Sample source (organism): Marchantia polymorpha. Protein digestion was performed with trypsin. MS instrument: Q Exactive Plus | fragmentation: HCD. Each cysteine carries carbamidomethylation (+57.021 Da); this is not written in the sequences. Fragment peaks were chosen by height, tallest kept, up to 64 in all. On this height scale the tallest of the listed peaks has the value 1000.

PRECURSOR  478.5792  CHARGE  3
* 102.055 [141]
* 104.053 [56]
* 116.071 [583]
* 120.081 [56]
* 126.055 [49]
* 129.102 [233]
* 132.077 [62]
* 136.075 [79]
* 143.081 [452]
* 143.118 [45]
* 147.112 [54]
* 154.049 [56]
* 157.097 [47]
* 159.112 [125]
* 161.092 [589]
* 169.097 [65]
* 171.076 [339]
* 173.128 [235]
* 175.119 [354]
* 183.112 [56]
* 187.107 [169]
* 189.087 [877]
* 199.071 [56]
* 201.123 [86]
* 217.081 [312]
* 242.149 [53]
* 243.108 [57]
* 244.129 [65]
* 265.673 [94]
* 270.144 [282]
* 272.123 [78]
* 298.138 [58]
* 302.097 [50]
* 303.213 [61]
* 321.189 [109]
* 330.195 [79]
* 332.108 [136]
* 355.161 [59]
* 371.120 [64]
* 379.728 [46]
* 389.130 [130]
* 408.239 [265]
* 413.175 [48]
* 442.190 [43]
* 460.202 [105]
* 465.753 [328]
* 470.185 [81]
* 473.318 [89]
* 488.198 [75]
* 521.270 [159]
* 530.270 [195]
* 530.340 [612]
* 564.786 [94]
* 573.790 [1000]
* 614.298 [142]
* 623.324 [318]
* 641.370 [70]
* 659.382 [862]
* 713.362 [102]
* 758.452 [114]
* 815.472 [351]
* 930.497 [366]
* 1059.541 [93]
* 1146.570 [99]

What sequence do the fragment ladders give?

The precursor m/z of 478.5792 at charge 3+ translates to a neutral mass of 1432.716 Da.

y series, C-terminal residue first, counted from water plus a proton (19.018):
y1 175.119: +156.101 = R
y2 303.213: +128.094 = K
y4 473.318: +170.105 = a gap that may be A + V, or G + L/I (this step gives no order)
y5 530.340: +57.022 = G
y6 659.382: +129.042 = E
y7 758.452: +99.070 = V
y8 815.472: +57.020 = G
y9 930.497: +115.025 = D
y10 1059.541: +129.044 = E
y11 1146.570: +87.029 = S
Whole peptide (MH+) minus the last y ion: 287.15 = a gap that may be M + R (this step gives no order)

The steps fix [287.15 Da]SEDGVEG[170.105 Da]KR, where a mass stands for residues that they leave open.

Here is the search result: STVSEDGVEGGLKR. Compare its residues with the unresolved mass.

287.15: STV, 287.148 by calculation
170.105: GL, 170.106 by calculation
Peptide mass: 1432.716 Da (calculated).

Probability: 99%
Peak annotations: imm E at 102.055, int. GV-CO at 129.102, int. GV at 157.097, int. VS-CO at 159.112, a2 at 161.092, int. VS-H2O at 169.097, b2-H2O at 171.076, int. TV-CO at 173.128, y1 at 175.119, int. TV-H2O at 183.112, int. VS at 187.107, b2 at 189.087, int. SE-H2O at 199.071, int. TV at 201.123, int. SE at 217.081, y5 2+ at 265.673, b3-H2O at 270.144, int. DGV at 272.123, int. EDG at 302.097, y2 at 303.213, y6-H2O 2+ at 321.189, y6 2+ at 330.195, int. SED at 332.108, y7 2+ at 379.728, int. SEDG at 389.130, y8 2+ at 408.239, y9 2+ at 465.753, y4 at 473.318, y10-H2O 2+ at 521.270, y10 2+ at 530.270, y5 at 530.340, y11-H2O 2+ at 564.786, y11 2+ at 573.790, y12 2+ at 623.324, y6-H2O at 641.370, y6 at 659.382, y7 at 758.452, y8 at 815.472, y9 at 930.497, y10 at 1059.541, y11 at 1146.570